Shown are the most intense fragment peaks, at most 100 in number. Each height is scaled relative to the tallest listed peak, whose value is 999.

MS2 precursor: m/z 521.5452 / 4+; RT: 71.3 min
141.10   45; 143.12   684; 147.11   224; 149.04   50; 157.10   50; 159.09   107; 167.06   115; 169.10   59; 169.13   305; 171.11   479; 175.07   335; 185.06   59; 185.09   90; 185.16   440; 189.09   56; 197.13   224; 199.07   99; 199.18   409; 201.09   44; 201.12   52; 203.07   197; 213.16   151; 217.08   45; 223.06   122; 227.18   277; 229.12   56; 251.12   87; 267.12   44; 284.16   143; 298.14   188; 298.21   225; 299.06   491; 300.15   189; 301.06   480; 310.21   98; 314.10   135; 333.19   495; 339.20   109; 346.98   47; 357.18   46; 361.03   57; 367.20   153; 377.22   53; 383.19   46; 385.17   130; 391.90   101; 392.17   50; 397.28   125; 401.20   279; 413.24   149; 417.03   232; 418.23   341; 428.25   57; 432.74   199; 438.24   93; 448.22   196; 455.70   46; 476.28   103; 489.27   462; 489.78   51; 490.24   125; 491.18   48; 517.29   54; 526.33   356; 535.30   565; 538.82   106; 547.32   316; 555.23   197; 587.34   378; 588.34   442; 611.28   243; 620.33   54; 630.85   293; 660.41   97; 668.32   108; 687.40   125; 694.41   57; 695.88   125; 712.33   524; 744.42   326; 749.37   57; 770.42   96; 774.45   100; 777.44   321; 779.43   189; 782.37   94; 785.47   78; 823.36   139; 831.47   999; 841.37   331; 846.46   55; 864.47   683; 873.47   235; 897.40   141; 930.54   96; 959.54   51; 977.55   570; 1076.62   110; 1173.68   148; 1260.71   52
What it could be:
* IIAVEPAESPVLSGGKPGPHK [secure]
Mods: none
Molecular formula: C94H155N25O28
Calculated mass: 2082.1473 Da
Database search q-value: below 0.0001
Measured neutral mass: 2082.152 Da
Assignments:
y(1): 147.11
a(2): 199.18
b(2): 227.18
internal SPV: 284.16
internal EPA: 298.14
b(3): 298.21
internal AVE: 300.15
internal PVL: 310.21
internal PAES: 385.17
y(12)³⁺: 391.90
b(4): 397.28
internal IAVE: 413.24
y(9)²⁺: 432.74
p-NH3⁴⁺: 517.29
b(5): 526.33
y(5): 535.30
y(11)²⁺: 538.82
y(12)²⁺: 587.34
y(13)²⁺: 630.85
b(7): 694.41
y(16)-H2O²⁺: 770.42
y(8): 777.44
y(16)²⁺: 779.43
y(9)-H2O: 846.46
y(9): 864.47
y(10)-H2O: 959.54
y(10): 977.55
y(11): 1076.62
y(12): 1173.68
y(13): 1260.71

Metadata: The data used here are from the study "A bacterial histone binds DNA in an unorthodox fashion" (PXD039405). Conditions of this sample: organism: Bdellovibrio bacteriovorus; material: cells; extract: whole cell extract; method: Q Exactive, HCD, 120 min gradient. The proteins were cleaved with trypsin. How were the ions fragmented? By HCD.